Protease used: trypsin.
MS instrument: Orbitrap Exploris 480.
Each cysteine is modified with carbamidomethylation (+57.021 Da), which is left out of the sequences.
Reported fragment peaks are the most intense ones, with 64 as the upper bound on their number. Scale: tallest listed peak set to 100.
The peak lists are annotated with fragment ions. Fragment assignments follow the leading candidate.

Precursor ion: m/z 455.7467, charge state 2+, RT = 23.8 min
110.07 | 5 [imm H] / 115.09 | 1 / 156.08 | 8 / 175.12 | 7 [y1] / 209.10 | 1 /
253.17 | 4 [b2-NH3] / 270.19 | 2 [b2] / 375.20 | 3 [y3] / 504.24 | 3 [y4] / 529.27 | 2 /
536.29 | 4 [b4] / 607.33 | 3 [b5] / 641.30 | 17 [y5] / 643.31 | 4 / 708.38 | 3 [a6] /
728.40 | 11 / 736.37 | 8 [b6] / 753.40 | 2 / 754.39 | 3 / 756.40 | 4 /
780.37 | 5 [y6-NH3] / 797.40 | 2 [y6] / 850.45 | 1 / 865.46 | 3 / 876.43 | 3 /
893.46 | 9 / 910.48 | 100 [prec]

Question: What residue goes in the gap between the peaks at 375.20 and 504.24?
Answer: The spacing comes out at 129.04. That corresponds to glutamate (E), residue mass 129.04.

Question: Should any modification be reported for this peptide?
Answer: No, none to report.

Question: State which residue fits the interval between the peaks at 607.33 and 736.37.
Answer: A gap of 129.04 fits glutamate (E), residue mass 129.04.

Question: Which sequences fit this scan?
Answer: {"LRHEAER": "near certain, 99%"}

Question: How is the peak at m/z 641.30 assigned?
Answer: That's y5 at m/z 641.30, in other words the last 5 residues (HEAER), charge 1+.